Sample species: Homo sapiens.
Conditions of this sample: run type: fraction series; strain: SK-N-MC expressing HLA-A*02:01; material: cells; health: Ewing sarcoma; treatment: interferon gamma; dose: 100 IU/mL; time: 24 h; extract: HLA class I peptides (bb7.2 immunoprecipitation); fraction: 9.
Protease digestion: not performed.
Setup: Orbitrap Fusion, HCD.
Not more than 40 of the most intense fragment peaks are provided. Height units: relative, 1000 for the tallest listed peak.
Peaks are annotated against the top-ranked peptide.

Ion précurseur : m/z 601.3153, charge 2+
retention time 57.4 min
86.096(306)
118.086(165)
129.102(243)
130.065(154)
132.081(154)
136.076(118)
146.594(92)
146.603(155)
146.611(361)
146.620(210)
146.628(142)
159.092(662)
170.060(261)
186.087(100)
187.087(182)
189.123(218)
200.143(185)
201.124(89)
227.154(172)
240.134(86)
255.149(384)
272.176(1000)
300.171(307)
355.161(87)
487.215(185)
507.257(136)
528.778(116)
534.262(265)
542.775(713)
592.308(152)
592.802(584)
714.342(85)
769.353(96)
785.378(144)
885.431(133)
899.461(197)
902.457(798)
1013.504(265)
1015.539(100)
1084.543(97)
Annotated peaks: 86.096 -> L/I immonium | 118.086 -> y1 | 159.092 -> W immonium | 186.087 -> int(NA) | 189.123 -> y2 | 272.176 -> a2 | 300.171 -> b2 | 487.215 -> int(NEKD) | 507.257 -> b8²⁺ | 534.262 -> b9-NH3²⁺ | 542.775 -> b9²⁺ | 592.308 -> precursor-H2O²⁺ | 592.802 -> precursor-NH3²⁺ | 769.353 -> b6-NH3 | 885.431 -> y8-NH3 | 899.461 -> b7 | 902.457 -> y8 | 1013.504 -> b8 | 1015.539 -> y9 | 1084.543 -> b9
Proposed peptide: WINEKDINAV (0.99)
Modifications: none; Error: +1.8 ppm; Backbone bonds with an ion: 5 of 9; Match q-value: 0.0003; Source protein: eIF5-mimic protein 2 (BZW1, Q7L1Q6); Protein positions: 193-202